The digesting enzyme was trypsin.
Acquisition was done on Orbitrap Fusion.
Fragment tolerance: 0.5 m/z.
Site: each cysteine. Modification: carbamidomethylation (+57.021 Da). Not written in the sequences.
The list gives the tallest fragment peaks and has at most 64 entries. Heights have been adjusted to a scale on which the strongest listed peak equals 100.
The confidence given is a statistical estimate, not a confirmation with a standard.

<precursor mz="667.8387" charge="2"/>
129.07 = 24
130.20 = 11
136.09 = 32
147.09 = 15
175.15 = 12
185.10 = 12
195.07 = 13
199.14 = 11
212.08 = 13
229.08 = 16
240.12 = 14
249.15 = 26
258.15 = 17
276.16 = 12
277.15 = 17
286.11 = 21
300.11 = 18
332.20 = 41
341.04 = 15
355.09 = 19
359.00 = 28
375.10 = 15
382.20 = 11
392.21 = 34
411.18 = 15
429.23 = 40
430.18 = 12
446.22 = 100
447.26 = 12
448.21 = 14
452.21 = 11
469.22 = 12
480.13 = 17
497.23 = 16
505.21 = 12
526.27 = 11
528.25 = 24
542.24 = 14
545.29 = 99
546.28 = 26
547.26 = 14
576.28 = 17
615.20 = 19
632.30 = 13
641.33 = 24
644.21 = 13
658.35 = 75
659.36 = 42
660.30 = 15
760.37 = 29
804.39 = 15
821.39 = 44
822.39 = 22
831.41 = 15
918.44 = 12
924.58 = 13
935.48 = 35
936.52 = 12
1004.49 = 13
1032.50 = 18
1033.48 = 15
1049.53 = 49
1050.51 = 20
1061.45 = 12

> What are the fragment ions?
147.09 is y1, 332.20 is y3, 446.22 is y4, 545.29 is y5, 658.35 is y6, 821.39 is y7, 411.18 is y7²⁺, 935.48 is y8, 1049.53 is y9, 286.11 is b3, 129.07 is y1-H2O, 429.23 is y4-NH3, 528.25 is y5-NH3, 641.33 is y6-NH3, 804.39 is y7-NH3, 918.44 is y8-NH3, 382.20 is b4-H2O, 497.23 is b5-NH3, 258.15 is a3 or y2-NH3, 1032.50 is y9-NH3 or a10, 136.09 is Y immonium, 430.18 is y4-NH3 13C, 447.26 is y4 13C, 546.28 is y5 13C, 822.39 is y7 13C, 936.52 is y8 13C, 1050.51 is y9 13C

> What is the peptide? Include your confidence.
DGINNYLVNGQK, probability 99%

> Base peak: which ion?
You are looking at y4 at m/z 446.22, which corresponds to the last 4 residues (NGQK), charge 1+.